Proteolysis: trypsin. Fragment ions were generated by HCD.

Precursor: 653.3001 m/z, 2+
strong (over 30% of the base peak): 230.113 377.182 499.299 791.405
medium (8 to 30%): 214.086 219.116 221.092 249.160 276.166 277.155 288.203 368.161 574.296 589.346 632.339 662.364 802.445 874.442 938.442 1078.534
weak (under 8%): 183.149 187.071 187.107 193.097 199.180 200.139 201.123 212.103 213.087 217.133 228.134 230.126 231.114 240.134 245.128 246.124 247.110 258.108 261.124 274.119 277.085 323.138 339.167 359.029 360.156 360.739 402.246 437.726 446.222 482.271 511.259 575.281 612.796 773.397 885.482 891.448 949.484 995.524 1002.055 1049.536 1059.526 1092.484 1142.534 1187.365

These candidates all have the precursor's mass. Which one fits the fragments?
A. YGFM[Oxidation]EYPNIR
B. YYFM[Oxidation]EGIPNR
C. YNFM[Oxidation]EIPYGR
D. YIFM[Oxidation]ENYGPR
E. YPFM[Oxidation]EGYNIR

A, that is, YGFM[Oxidation]EYPNIR. Matching the b and y ions to the spectrum gives 9 for A, 2 for B, 1 for C, 2 for D and 4 for E.

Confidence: confident
Peak labels: 499.299 is y(4) | 791.405 is y(6) | 662.364 is y(5) | 288.203 is y(2) | 874.442 is y(7)-CH4SO | 938.442 is y(7) | 221.092 is b(2) | 1078.534 is y(9)-CH4SO | 368.161 is b(3) | 1142.534 is y(9) | 193.097 is a(2) | 773.397 is y(6)-H2O | 482.271 is y(4)-NH3 | 402.246 is y(3)